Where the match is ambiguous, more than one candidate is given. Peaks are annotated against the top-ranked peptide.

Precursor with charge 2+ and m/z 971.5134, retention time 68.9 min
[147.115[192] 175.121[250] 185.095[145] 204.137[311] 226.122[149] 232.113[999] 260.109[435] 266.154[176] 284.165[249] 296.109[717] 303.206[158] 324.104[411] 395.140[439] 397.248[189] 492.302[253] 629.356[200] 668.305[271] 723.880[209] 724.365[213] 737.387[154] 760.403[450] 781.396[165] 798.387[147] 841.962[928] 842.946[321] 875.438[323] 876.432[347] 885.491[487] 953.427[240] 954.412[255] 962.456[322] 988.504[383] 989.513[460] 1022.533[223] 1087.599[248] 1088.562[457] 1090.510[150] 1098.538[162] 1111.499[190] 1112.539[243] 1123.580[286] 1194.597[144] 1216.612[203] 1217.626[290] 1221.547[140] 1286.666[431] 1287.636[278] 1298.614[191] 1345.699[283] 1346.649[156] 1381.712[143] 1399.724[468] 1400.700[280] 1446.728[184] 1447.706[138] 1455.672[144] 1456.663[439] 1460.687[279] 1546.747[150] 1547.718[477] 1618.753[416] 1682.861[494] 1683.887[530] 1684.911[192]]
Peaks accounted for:
m/z 147.115: y1 +K
m/z 204.137: y2 +G
m/z 303.206: y3 +V
m/z 885.491: y8
m/z 1022.533: y9 +H
m/z 1123.580: y10 +T
m/z 1286.666: y11 +Y
m/z 1399.724: y12 +I
m/z 1682.861: y15 +PSV
m/z 841.962: y15++
m/z 260.109: b2 +C[Carbamidomethyl]V
m/z 1381.712: y12-H2O
m/z 232.113: a2
m/z 266.154: internal VPS-H2O
m/z 284.165: internal VPS
m/z 397.248: internal PSVI
Sequences that fit:
* C[Carbamidomethyl]VPSVIYTHPEVAWVGK (99%)
Monoisotopic mass: 1940.9819 Da
Mass error: +15.6 ppm
Bonds covered: 9 of 16
Protein match: Dihydrolipoyl dehydrogenase, mitochondrial (DLD, P09622)
Position in protein: 388-404
Peptide ends: one end was not made by the enzyme

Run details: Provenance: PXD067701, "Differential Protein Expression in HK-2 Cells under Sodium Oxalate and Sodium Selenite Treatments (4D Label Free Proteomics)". The sample was sourced from Homo sapiens. Experimental condition: strain: HK-2; material: cells. Enzyme: trypsin. Run on Q Exactive, fragmented with HCD.